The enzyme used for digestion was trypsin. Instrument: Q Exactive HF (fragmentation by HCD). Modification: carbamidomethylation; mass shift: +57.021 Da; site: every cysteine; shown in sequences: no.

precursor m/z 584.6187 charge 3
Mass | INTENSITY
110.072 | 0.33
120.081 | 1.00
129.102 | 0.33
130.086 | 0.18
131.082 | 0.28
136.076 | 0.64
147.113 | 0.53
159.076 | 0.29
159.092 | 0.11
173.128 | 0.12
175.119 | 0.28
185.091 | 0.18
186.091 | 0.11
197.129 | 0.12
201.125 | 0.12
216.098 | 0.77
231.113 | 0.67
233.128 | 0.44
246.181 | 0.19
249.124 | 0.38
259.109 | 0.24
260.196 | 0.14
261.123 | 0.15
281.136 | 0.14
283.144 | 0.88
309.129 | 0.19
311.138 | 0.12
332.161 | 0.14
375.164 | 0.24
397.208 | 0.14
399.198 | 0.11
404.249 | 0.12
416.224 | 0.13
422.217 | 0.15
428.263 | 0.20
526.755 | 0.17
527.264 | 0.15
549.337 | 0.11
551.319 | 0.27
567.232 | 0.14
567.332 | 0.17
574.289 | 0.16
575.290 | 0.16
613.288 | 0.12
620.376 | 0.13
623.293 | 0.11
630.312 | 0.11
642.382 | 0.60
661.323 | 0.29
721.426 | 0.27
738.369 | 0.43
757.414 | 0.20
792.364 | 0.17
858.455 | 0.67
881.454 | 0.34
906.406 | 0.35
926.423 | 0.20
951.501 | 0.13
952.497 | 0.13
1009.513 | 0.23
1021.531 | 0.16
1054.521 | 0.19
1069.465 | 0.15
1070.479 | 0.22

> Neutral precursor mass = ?
Result 1750.834 Da; calc: (m/z − 1.00728) × 3.

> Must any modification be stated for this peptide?
The answer is no.

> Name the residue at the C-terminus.
Lysine, written K.

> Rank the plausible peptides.
EFGGGHIKDEMFGTVK
Confidence in the match: 99%
Other contenders: n/a

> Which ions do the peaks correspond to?
110.072: Imm-H; 120.081: Imm-F; 129.102: y1-H2O; 130.086: y1-NH3; 147.113: y1; 246.181: y2; 249.124: a2; 259.109: b2-H2O; 309.129: int(GGGH); 404.249: y4; 551.319: y5; 567.232: b6-H2O; 738.369: y14++; 926.423: y8; 1054.521: y9; 1070.479: b10
Another precursor seems to contribute: SAGACTAAAFLK, charge 2, m/z 584.30; its peaks: 159.076: b2; 216.098: b3; 260.196: y2; 549.337: y5; 620.376: y6; 721.426: y7; 881.454: y8; 1009.513: y10